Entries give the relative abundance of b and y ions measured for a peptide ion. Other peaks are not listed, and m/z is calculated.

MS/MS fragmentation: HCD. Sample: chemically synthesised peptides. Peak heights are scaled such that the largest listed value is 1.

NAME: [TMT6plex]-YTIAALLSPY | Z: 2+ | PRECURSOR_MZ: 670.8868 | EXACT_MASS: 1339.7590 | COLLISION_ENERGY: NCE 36
(182.081 0.03) y1
(279.134 0.78) y2
(366.166 0.09) y3
(393.234 0.05) b1
(494.281 0.13) b2
(607.365 0.18) b3
(678.402 0.43) b4
(749.440 1.00) b5
(862.524 0.69) b6
(975.608 0.20) b7
(1062.640 0.10) b8

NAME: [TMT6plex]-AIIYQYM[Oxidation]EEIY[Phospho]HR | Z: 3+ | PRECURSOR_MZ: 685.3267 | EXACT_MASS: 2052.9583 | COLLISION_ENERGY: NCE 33
(175.119 0.36) y1
(312.178 0.16) y2
(334.649 0.09) y4++
(414.291 0.28) b2
(527.375 1.00) b3
(537.210 0.15) y7++
(555.208 0.26) y3
(618.741 0.07) y8++
(668.292 0.34) y4
(690.439 0.68) b4
(797.334 0.19) y5
(818.497 0.76) b5
(926.377 0.34) y6
(981.561 0.24) b6
(1073.412 0.15) y7

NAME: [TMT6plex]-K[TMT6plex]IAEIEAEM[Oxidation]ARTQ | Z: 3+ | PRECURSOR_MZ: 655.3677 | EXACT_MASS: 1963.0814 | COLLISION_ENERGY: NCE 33
(147.076 0.20) y1
(248.124 0.18) y2
(294.218 0.27) b1++
(311.652 0.02) y5++
(350.760 0.35) b2++
(386.278 0.38) b3++
(404.225 0.05) y3
(450.800 1.00) b4++
(475.262 0.14) y4
(507.342 0.48) b5++
(571.863 0.93) b6++
(587.428 0.06) b1
(607.381 0.49) b7++
(622.298 0.08) y5
(671.903 0.49) b8++
(700.512 0.03) b2
(745.420 0.08) b9++
(751.340 0.09) y6
(780.939 0.04) b10++
(822.377 0.14) y7
(900.592 0.08) b4
(909.513 0.04) b12++
(951.420 0.10) y8
(1013.676 0.03) b5
(1064.504 0.07) y9
(1193.547 0.04) y10

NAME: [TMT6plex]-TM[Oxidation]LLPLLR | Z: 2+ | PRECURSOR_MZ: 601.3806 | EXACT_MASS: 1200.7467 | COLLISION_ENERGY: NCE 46
(175.119 1.00) y1
(288.203 0.09) y2
(306.216 0.01) y5++
(331.218 0.24) b1
(401.287 0.02) y3
(478.253 0.18) b2
(498.340 0.34) y4
(591.337 0.24) b3
(611.424 0.11) y5
(704.421 0.13) b4
(724.508 0.14) y6
(914.558 0.01) b6

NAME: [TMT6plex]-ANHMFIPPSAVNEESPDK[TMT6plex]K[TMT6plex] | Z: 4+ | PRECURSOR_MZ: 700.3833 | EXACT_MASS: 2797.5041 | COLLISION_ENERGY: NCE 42
(276.658 0.72) b3++
(301.207 0.09) b1
(342.178 0.39) b4++
(367.270 0.21) y2++
(376.276 0.24) y1
(415.250 0.44) b2
(415.713 0.16) b5++
(473.310 0.12) y4++
(516.826 0.13) y5++
(552.309 1.00) b3
(581.348 0.08) y6++
(619.344 0.05) y13+++
(645.869 0.06) y7++
(683.350 0.31) b4
(702.890 0.14) y8++
(733.534 0.14) y2
(752.425 0.06) y9++
(787.943 0.05) y10++
(830.418 0.21) b5
(879.986 0.08) y12++
(928.512 0.06) y13++
(943.502 0.05) b6
(945.613 0.07) y4
(1032.645 0.05) y5
(1161.688 0.02) y6
(1404.773 0.02) y8

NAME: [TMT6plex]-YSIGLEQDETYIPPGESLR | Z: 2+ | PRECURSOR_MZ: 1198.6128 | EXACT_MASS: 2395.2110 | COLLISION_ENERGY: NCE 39
(175.119 0.18) y1
(375.235 0.17) y3
(393.234 0.29) b1
(480.266 0.47) b2
(593.350 0.21) b3
(650.371 0.28) b4
(658.352 0.09) y6
(755.405 1.00) y7
(763.455 0.17) b5
(868.489 0.10) y8
(892.498 0.18) b6
(1020.556 0.06) b7
(1031.552 0.07) y9
(1132.600 0.08) y10
(1135.583 0.15) b8
(1261.642 0.21) y11
(1264.626 0.07) b9
(1365.674 0.11) b10
(1376.669 0.06) y12
(1528.737 0.06) b11

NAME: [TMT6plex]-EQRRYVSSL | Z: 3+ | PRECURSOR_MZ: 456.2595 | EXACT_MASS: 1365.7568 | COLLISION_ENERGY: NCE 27
(132.102 0.28) y1
(219.134 0.24) y2
(306.166 0.03) y3
(359.213 0.86) b1
(400.240 0.08) b4++
(481.772 0.03) b5++
(487.271 0.03) b2
(504.783 1.00) y8++
(531.306 0.03) b6++
(574.822 0.03) b7++
(618.338 0.04) b8++

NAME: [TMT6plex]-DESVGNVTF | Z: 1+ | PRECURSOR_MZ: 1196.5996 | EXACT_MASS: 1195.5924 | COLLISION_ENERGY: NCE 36
(267.134 0.02) y2
(345.197 0.45) b1
(474.240 0.61) b2
(561.272 1.00) b3
(660.340 0.34) b4
(717.362 0.47) b5
(831.405 0.86) b6
(930.473 0.12) b7
(1031.521 0.03) b8

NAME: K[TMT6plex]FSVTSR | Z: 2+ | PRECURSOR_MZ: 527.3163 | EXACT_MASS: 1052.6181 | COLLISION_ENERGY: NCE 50
(175.119 1.00) y1
(262.151 0.17) y2
(363.199 0.10) y3
(462.267 0.07) y4
(505.334 0.51) b2
(549.299 0.09) y5
(592.366 0.54) b3
(691.434 0.08) b4
(696.367 0.07) y6